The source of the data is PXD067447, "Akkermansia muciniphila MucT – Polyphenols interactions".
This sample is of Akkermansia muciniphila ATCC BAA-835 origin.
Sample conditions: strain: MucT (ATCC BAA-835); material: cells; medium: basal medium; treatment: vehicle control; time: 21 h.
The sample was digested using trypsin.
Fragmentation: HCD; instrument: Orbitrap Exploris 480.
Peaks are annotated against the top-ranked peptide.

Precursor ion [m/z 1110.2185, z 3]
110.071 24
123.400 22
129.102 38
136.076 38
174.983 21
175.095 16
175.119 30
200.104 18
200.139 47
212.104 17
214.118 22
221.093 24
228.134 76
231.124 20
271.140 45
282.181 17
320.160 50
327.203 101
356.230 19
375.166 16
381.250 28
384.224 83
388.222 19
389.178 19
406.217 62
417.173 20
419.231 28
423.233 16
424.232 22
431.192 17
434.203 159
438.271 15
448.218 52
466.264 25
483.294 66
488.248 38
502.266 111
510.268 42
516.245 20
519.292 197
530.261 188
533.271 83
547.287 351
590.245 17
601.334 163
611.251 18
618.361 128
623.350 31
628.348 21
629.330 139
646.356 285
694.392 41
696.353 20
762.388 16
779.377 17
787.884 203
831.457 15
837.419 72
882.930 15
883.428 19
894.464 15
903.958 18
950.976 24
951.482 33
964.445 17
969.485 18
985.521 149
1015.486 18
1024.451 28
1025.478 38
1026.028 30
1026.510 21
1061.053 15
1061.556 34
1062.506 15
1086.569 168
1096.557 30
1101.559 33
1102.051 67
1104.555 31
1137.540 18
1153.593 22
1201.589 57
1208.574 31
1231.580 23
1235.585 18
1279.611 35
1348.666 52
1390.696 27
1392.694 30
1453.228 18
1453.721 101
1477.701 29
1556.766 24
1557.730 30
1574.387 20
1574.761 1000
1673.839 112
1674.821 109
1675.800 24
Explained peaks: 110.071 is imm(H) | 175.119 is y1 | 406.217 is b4-H2O | 424.232 is b4 | 611.251 is y5 | 762.388 is b14^2 | 1024.451 is y9 | 1061.053 is b21^2 | 1061.556 is b21^2 13C | 1096.557 is b22^2 | 1104.555 is precursor-NH3^3 | 1137.540 is y10 | 1201.589 is b24-NH3^2 | 1208.574 is y11 | 1279.611 is y12 | 1392.694 is y13 | 1453.228 is y28^2
Peptide call: TGKHPMALRDEVTSPGGTTIAALNALDECGFR, probability 0.90
Modified residues: none
Chemical formula: C141H230N42O47S2
Theoretical neutral mass: 3327.6340 Da
Mass error: -0.1 ppm
Matched intensity: 8%
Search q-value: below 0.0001
Protein match: Pyrroline-5-carboxylate reductase (proC, B2UP30)
Organism: Akkermansia muciniphila
Order taken from the database: T1-H4, P5-S14, P15-T19, N24-D27, E28-F31